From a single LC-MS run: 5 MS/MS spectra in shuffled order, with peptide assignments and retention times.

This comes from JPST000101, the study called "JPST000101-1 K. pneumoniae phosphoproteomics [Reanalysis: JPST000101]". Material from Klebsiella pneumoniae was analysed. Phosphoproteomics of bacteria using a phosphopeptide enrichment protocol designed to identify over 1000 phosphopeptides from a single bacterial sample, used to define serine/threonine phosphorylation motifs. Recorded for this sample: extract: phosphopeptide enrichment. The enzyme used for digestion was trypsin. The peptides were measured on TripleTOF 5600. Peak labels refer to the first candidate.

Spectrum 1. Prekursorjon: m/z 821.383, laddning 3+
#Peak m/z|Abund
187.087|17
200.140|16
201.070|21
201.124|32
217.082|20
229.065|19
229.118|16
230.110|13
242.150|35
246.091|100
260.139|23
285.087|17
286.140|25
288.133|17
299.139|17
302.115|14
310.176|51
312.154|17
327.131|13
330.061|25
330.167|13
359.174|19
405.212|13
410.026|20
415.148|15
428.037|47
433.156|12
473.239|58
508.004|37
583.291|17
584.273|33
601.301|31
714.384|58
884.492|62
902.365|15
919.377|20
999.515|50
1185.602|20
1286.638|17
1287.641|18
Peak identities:
m/z 201.124: int ID-CO
m/z 217.082: int DT
m/z 229.065: b2-NH3
m/z 229.118: int ID
m/z 242.150: int LQ
m/z 246.091: b2
m/z 260.139: int TW-CO
m/z 286.140: int DGI
m/z 288.133: int TW
m/z 302.115: int WD
m/z 310.176: y2
m/z 312.154: int IDT-H2O
m/z 330.167: int IDT
m/z 359.174: b3
m/z 405.212: int LQY
m/z 433.156: int DTDT
m/z 473.239: y3
m/z 583.291: y4-H2O
m/z 584.273: y4-NH3
m/z 601.301: y4
m/z 714.384: y5
m/z 884.492: y7
m/z 902.365: b8-NH3
m/z 919.377: b8
m/z 999.515: y8
m/z 1185.602: y9
m/z 1286.638: y10
m/z 1287.641: y10 M+1
First choice: MNIDTDTQWATWDGILQYYK
Assignment confidence: 0.99
Also possible: -
tR = 73.5 min

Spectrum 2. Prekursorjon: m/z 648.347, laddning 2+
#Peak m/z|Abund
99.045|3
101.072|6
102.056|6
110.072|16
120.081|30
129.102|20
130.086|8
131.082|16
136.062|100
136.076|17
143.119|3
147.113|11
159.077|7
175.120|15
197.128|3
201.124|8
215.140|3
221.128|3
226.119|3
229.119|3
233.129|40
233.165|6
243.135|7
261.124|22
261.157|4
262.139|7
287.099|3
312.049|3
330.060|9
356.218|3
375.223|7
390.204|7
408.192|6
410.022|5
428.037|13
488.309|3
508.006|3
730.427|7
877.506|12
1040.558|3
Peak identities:
m/z 102.056: immonium E
m/z 120.081: immonium F
m/z 129.102: y1-H2O
m/z 130.086: y1-NH3
m/z 131.082: a2
m/z 136.076: immonium Y
m/z 147.113: y1
m/z 159.077: b2
m/z 262.139: y2
m/z 356.218: int LEI
m/z 375.223: y3
m/z 390.204: int FLE
m/z 408.192: int PYF
m/z 488.309: y4
m/z 730.427: y6
m/z 877.506: y7
m/z 1040.558: y8
First choice: SAPYFLEILDK
Assignment confidence: 0.99
Also possible: -
tR = 65.5 min

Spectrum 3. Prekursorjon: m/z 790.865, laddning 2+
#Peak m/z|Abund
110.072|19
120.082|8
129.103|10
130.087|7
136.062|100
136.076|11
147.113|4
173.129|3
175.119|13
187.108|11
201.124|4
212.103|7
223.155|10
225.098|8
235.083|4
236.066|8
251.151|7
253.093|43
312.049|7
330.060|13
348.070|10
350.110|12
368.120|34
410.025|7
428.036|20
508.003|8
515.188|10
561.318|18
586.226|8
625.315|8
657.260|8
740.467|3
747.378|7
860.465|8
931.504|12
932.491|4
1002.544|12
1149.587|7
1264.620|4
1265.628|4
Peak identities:
m/z 110.072: immonium H
m/z 120.082: immonium F
m/z 175.119: y1
m/z 225.098: a2
m/z 235.083: b2-H2O
m/z 253.093: b2
m/z 350.110: b3-H2O
m/z 368.120: b3
m/z 515.188: b4
m/z 561.318: y5-CH4SO
m/z 586.226: b5
m/z 625.315: y5
m/z 657.260: b6
m/z 747.378: y7-CH4SO
m/z 860.465: y8-CH4SO
m/z 931.504: y9-CH4SO
First choice: DHDFAAIADFGM(ox)VR
Assignment confidence: 0.99
Also possible: -
tR = 54.1 min

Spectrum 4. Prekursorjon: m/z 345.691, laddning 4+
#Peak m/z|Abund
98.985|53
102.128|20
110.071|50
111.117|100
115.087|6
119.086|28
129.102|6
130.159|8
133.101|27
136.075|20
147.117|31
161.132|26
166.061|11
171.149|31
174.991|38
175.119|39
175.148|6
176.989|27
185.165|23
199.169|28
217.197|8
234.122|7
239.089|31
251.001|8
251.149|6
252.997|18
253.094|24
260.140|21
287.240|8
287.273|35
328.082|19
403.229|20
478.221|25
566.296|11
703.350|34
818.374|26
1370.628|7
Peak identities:
m/z 110.071: immonium H
m/z 136.075: immonium Y
m/z 175.119: y1
m/z 185.165: a2
m/z 403.229: y3
m/z 478.221: y7(2+)
m/z 566.296: y4
m/z 703.350: y5
m/z 818.374: y6
First choice: LVVLHDHYLDR
Assignment confidence: 0.99
Also possible: -
tR = 38.8 min

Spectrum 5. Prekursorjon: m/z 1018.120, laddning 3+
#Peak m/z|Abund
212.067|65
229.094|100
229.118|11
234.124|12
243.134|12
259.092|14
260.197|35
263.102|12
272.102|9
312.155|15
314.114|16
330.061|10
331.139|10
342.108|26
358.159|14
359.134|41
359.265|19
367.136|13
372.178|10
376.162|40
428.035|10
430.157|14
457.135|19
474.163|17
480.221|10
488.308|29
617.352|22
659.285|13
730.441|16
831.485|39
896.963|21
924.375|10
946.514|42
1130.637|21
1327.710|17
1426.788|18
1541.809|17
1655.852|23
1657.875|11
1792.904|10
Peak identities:
m/z 212.067: b2-NH3
m/z 229.094: b2
m/z 229.118: int DI
m/z 243.134: int LE
m/z 259.092: int EE
m/z 260.197: y2
m/z 263.102: int FD
m/z 358.159: int EDI
m/z 359.134: b3-NH3
m/z 359.265: y3
m/z 367.136: int HND
m/z 372.178: int LEE
m/z 376.162: b3
m/z 430.157: int DENA
m/z 474.163: b4-NH3
m/z 480.221: int DIHN
m/z 488.308: y4
m/z 617.352: y5
m/z 730.441: y6
m/z 831.485: y7
m/z 896.963: y16-H3PO4(2+)
m/z 946.514: y8
m/z 1130.637: y10
m/z 1327.710: y12-H3PO4
m/z 1426.788: y13-H3PO4
m/z 1541.809: y14-H3PO4
m/z 1655.852: y15-H3PO4
m/z 1792.904: y16-H3PO4
First choice: NNFDENAEDIHNDVS(ph)QLADTLEEVLK
Assignment confidence: 0.99
Also possible: -
tR = 82.2 min